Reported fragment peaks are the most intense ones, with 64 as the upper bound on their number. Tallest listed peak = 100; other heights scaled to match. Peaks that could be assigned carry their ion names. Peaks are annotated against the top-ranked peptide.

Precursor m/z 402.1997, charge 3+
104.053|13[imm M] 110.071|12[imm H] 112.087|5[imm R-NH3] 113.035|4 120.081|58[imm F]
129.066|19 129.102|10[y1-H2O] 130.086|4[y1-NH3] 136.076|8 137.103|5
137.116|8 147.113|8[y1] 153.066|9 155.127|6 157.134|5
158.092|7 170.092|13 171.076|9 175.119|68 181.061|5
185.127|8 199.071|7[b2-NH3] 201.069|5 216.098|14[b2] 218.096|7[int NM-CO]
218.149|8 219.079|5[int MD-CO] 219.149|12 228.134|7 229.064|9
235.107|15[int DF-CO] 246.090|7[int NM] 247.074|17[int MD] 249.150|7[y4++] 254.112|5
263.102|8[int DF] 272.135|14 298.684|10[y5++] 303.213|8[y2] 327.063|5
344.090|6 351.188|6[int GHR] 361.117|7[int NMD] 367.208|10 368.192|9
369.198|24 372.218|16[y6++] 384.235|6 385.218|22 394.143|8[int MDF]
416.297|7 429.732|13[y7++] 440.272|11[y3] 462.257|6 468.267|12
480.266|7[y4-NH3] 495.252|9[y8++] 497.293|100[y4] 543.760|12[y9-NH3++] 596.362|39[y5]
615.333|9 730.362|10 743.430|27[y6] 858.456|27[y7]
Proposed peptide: TNMDFVGHRK
Confidence: confident, 99%
Elemental formula: C51H81N17O15S; Calculated monoisotopic mass: 1203.5819 Da; Precursor mass error: -3.8 ppm; Explained intensity: 58%; Measured neutral mass: 1203.577 Da; Order not fixed by the main ion series: T1-N2

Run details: Sample: Homo sapiens. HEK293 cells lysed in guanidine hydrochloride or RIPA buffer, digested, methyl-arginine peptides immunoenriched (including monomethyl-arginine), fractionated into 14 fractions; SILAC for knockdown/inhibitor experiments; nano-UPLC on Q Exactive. Recorded for this sample: strain: HEK293; material: cells; extract: total proteome; method: SILAC labelling; fraction: 07. The peptides come from proteins digested with trypsin. Dissociation method: HCD.